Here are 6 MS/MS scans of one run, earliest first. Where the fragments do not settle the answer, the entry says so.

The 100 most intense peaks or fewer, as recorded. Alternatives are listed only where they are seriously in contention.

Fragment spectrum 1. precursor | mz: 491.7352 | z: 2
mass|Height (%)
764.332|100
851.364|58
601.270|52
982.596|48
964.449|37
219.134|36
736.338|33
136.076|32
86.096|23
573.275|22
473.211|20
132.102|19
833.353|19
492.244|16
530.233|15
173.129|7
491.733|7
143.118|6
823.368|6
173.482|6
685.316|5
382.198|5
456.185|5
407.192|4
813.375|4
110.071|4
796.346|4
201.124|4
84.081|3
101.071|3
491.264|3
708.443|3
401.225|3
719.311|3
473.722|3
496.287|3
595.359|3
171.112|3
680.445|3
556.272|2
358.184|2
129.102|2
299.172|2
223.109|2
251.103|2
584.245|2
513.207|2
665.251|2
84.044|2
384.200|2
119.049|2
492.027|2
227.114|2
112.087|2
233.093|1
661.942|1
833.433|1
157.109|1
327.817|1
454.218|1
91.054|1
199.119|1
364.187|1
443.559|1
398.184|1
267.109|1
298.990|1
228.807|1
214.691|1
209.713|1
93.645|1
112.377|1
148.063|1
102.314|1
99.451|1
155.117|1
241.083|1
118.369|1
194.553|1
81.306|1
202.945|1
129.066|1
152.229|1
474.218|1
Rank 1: RSNDGAYSL
Confidence: 0.98
Calculated mass: 981.4516 Da | Intensity explained: 69% | Precursor neutral mass: 981.456 Da | Residues whose order the peaks leave open: R1-N3
Ions assigned: imm L/I = 86.096, int. GA-CO = 101.071, imm R-NH3 = 112.087, int. GA = 129.066, y1 = 132.102, imm Y = 136.076, y2-H2O = 201.124, y2 = 219.134, int. YS-CO = 223.109, b2-NH3 = 227.114, int. YS-H2O = 233.093, int. YS = 251.103, b3 = 358.184, y3-H2O = 364.187, y3 = 382.198, b4-NH3 = 456.185, b4 = 473.211, b4 isotope = 474.218, precursor^2 = 491.733, b5-NH3 = 513.207, b5 = 530.233, a6 = 573.275, b6-NH3 = 584.245, b6 = 601.270, a7 = 736.338, b7 = 764.332, a8 = 823.368, b8-H2O = 833.353, b8 = 851.364
Probably mixed in: GLQEGTHEL, charge 2, m/z 492.24; its peaks: b2 = 171.112, b3 = 299.172, y5 = 556.272, y6 = 685.316, y7 = 813.375

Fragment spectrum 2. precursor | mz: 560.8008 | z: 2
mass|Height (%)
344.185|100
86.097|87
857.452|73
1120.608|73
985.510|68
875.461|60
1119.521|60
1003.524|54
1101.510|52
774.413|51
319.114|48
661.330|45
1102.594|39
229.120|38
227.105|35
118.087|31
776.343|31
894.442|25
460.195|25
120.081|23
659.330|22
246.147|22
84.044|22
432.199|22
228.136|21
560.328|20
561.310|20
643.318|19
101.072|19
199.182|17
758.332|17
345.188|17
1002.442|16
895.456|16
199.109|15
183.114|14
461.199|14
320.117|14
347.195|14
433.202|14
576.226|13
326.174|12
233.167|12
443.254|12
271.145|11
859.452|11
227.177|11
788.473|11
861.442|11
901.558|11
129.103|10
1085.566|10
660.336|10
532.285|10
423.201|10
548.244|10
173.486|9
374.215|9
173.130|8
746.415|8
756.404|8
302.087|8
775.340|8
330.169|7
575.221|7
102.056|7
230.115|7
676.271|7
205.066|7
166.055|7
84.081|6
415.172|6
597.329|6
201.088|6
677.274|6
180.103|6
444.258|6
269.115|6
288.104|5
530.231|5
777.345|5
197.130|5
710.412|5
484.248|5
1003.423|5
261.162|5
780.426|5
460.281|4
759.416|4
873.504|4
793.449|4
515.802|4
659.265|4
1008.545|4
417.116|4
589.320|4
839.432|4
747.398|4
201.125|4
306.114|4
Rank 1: no peptide assigned
Precursor neutral mass: 1119.587 Da

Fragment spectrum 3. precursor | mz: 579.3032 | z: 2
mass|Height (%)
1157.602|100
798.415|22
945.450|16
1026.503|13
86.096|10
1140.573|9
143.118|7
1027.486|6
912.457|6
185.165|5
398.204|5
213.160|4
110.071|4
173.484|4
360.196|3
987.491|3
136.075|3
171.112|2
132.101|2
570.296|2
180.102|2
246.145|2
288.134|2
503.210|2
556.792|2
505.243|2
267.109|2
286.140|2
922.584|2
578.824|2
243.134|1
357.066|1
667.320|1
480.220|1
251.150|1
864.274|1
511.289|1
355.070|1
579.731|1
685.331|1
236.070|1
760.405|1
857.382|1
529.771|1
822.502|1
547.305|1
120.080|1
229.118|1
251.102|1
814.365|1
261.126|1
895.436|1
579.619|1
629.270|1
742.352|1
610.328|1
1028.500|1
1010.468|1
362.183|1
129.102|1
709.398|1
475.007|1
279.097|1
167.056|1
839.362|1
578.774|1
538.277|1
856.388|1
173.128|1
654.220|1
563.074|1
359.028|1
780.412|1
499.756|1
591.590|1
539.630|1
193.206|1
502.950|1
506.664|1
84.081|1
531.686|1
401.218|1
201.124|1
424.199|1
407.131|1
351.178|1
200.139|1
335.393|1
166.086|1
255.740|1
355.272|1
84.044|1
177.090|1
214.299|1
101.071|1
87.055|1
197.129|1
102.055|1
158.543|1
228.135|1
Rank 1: GLDYVHNLNL
Confidence: 0.95
Calculated mass: 1156.5877 Da | Intensity explained: 54% | Precursor neutral mass: 1156.592 Da | Residues whose order the peaks leave open: G1-L2, N7-L8
Ions assigned: imm L/I = 86.096, imm N = 87.055, imm H = 110.071, y1 = 132.101, imm Y = 136.075, a2 = 143.118, b2 = 171.112, y2-H2O = 228.135, y2-NH3 = 229.118, y2 = 246.145, b3 = 286.140, int. VHN = 351.178, b9-NH3^2 = 505.243, precursor-H2O^2 = 570.296, y5 = 610.328, b6-H2O = 667.320, b6 = 685.331, y6 = 709.398, b8-NH3 = 895.436, b8 = 912.457, y8 = 987.491, b9 = 1026.503, precursor = 1157.602

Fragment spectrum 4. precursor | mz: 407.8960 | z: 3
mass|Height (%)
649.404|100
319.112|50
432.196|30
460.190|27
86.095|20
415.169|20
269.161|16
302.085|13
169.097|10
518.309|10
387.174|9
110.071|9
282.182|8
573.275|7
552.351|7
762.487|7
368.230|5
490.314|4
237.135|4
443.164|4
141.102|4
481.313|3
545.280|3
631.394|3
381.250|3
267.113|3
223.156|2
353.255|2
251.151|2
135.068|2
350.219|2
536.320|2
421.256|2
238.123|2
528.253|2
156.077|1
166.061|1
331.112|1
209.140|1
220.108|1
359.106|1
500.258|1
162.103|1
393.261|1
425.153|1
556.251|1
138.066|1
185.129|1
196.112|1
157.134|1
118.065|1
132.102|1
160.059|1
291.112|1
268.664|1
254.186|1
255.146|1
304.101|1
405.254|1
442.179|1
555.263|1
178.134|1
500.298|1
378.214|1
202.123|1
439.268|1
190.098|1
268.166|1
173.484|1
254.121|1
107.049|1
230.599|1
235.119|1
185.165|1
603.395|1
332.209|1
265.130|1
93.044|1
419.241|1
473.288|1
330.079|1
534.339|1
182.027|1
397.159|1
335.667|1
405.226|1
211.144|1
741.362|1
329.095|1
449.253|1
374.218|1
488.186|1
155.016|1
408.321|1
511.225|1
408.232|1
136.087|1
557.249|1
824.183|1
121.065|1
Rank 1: no peptide assigned
Precursor neutral mass: 1220.666 Da

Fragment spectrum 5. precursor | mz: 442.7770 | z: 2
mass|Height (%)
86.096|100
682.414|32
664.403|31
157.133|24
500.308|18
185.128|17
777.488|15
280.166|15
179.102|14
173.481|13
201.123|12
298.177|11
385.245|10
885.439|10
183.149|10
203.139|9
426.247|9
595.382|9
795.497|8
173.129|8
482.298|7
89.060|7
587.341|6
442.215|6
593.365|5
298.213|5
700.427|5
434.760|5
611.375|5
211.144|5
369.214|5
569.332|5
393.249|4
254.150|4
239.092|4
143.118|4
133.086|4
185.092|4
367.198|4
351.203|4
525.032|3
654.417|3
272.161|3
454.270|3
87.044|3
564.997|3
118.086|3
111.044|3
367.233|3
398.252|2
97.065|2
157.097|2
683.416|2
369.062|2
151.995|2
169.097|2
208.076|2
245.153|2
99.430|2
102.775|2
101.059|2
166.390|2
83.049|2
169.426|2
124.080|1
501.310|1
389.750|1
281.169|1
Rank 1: ALLSPLSLA
Confidence: 0.98
Calculated mass: 883.5379 Da | Intensity explained: 72% | Precursor neutral mass: 883.539 Da | Residues whose order the peaks leave open: A1-L2
Ions assigned: imm L/I = 86.096, int. SP-CO = 157.097, a2 = 157.133, int. LS-CO = 173.129, int. PL-CO = 183.149, int. SP = 185.092, b2 = 185.128, int. LS = 201.123, y2 = 203.139, int. PL = 211.144, y3-H2O = 272.161, int. LSP-H2O = 280.166, int. LSP-H2O isotope = 281.169, int. LSP = 298.177, b3 = 298.213, b4-H2O = 367.233, b4 = 385.245, b5 = 482.298, y5 = 500.308, y5 isotope = 501.310, y6-H2O = 569.332, y6 = 587.341, b6 = 595.382, a7 = 654.417, b7-H2O = 664.403, b7 = 682.414, b7 isotope = 683.416, y7 = 700.427, b8-H2O = 777.488, b8 = 795.497

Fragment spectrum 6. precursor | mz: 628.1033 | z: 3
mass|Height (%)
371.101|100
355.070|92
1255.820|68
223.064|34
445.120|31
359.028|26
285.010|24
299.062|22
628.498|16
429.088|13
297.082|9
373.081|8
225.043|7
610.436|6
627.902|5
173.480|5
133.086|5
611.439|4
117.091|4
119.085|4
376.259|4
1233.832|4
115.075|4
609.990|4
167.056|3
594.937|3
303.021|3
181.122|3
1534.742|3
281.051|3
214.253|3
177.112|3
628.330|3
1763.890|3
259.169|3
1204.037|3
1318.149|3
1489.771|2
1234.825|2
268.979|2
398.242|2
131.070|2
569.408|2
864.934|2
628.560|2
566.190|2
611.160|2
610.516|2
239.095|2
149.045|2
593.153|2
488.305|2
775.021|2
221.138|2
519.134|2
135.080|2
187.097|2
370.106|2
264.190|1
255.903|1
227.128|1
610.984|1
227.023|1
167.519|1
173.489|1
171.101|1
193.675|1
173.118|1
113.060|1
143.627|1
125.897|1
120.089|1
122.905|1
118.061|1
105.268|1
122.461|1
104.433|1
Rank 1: unknown
Precursor neutral mass: 1881.288 Da

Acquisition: Derived from Homo sapiens. The study characterises the HLA class I immunopeptidome of an Ewing sarcoma cell line expressing HLA-A*02:01 to find presented epitopes of the tumour-associated antigen LOXHD1. Cells were analysed before and after interferon gamma exposure, and the eluted peptides were fractionated into pools before LC-MS. Protease treatment was omitted before the peptides were measured. Instrument for these spectra: Orbitrap Fusion.